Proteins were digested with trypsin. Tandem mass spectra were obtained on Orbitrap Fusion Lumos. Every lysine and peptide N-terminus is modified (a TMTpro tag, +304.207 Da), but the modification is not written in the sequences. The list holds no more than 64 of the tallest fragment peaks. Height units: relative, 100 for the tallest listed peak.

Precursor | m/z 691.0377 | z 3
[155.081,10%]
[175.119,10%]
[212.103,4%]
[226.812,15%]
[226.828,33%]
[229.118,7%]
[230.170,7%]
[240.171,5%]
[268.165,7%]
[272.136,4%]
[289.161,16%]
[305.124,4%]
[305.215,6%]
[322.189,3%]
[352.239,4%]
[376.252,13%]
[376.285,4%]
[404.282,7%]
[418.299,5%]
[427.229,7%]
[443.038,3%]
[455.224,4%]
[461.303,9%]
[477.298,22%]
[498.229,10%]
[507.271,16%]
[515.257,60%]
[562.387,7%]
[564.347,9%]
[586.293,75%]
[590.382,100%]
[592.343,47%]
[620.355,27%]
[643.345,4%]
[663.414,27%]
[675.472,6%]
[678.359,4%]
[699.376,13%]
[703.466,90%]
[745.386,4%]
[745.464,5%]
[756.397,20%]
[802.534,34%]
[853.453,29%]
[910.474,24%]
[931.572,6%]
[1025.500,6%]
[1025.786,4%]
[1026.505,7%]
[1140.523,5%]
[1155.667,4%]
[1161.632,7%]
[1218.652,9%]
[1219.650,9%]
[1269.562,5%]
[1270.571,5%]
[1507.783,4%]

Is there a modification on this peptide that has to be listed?
Negative.

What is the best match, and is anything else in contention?
ATLIVEDDGPGIAPENR - 0.99

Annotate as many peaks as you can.
155.081 = internal-GP | 175.119 = y1 | 212.103 = internal-GPG | 229.118 = internal-VE | 268.165 = internal-PGI | 272.136 = y2-NH3 | 289.161 = y2 | 305.215 = tag ion | 376.252 = b1 | 427.229 = y8²⁺ | 477.298 = b2 | 498.229 = y4-NH3 | 515.257 = y4 | 562.387 = a3 | 586.293 = y5 | 590.382 = b3 | 675.472 = a4 | 699.376 = y6 | 703.466 = b4 | 756.397 = y7 | 802.534 = b5 | 853.453 = y8 | 910.474 = y9 | 931.572 = b6 | 1025.500 = y10 | 1026.505 = y10 13C | 1140.523 = y11 | 1161.632 = b8 | 1218.652 = b9 | 1219.650 = b9 13C | 1269.562 = y12 | 1270.571 = y12 13C